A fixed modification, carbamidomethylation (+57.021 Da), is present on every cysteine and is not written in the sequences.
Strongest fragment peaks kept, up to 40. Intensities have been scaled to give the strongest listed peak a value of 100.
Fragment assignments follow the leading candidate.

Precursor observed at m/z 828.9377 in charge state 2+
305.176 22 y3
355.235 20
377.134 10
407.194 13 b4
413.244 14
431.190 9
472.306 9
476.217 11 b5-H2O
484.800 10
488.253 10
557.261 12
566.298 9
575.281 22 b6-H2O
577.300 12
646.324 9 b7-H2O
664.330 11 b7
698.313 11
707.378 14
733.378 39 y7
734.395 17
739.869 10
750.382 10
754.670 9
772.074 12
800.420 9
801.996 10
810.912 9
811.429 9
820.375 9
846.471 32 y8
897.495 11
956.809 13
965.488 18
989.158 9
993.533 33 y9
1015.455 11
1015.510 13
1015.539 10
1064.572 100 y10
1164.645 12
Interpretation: YGVSSVAFLSQNVTGK
Probability correct: 90%
PTMs: none
Molecular formula: C74H117N19O24
Precursor mass error: +5.4 ppm
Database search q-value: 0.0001
Protein's organism: Candidatus Lokiarchaeum

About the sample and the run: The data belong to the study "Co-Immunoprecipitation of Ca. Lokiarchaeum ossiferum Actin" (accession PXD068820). The sample originates from Candidatus Lokiarchaeum ossiferum. Mild formaldehyde crosslinking, detergent lysis, anti-Lokiactin or IgG magnetic-bead IP; on-bead LysC/trypsin digestion, C18 StageTips; nanoLC (Aurora C18, 60 min gradient) on timsTOF HT in DDA-PASEF mode; FragPipe label-free quantification. Experimental condition: material: formaldehyde-crosslinked cell lysate; treatment: anti-Lokiactin antibody pull-down; extract: immunoprecipitation, on-bead digest. Protease: trypsin. The spectra were recorded on timsTOF HT.